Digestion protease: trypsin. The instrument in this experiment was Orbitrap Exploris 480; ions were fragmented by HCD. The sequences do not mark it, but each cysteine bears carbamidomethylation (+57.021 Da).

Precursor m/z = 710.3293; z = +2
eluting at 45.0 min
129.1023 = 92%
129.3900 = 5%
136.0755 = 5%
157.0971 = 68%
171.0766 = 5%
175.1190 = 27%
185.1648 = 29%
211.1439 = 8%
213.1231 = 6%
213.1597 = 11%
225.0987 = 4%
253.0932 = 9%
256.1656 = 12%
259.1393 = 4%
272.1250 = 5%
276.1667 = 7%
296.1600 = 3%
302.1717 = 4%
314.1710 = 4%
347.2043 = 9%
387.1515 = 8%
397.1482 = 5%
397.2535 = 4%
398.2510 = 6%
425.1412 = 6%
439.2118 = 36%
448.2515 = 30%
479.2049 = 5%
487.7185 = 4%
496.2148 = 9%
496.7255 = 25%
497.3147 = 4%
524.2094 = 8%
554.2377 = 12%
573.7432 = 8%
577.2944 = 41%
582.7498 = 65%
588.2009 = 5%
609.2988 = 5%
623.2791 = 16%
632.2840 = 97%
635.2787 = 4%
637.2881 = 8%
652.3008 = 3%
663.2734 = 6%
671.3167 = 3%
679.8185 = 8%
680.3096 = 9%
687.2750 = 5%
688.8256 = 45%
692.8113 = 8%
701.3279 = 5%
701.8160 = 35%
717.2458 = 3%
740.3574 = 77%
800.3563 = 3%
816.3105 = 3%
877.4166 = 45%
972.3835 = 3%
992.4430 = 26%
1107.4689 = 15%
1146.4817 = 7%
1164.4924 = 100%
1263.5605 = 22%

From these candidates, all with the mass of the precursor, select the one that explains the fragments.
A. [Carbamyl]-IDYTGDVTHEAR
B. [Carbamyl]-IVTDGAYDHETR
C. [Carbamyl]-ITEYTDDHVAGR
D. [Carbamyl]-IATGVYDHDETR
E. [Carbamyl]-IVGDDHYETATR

(E)
Matched b and y fragment ions: 6 for A, 9 for B, 5 for C, 6 for D and 19 for E.

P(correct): 85%
Peak identities: a1 at 129.1023 | imm(Y) at 136.0755 | b1 at 157.0971 | y1 at 175.1190 | int DH-CO at 225.0987 | int DH at 253.0932 | b2 at 256.1656 | y2-NH3 at 259.1393 | int VGD at 272.1250 | y2 at 276.1667 | y3 at 347.2043 | int VGDD at 387.1515 | int GDDH at 425.1412 | y7 2+ at 439.2118 | y4 at 448.2515 | y8-H2O 2+ at 487.7185 | y8 2+ at 496.7255 | y9 2+ at 554.2377 | y10-H2O 2+ at 573.7432 | y5 at 577.2944 | y10 2+ at 582.7498 | b11 2+ at 623.2791 | y11 2+ at 632.2840 | precursor-H2O 2+ at 701.3279 | precursor-NH3 2+ at 701.8160 | y6 at 740.3574 | y7 at 877.4166 | y8 at 992.4430 | y9 at 1107.4689 | y10-H2O at 1146.4817 | y10 at 1164.4924 | y11 at 1263.5605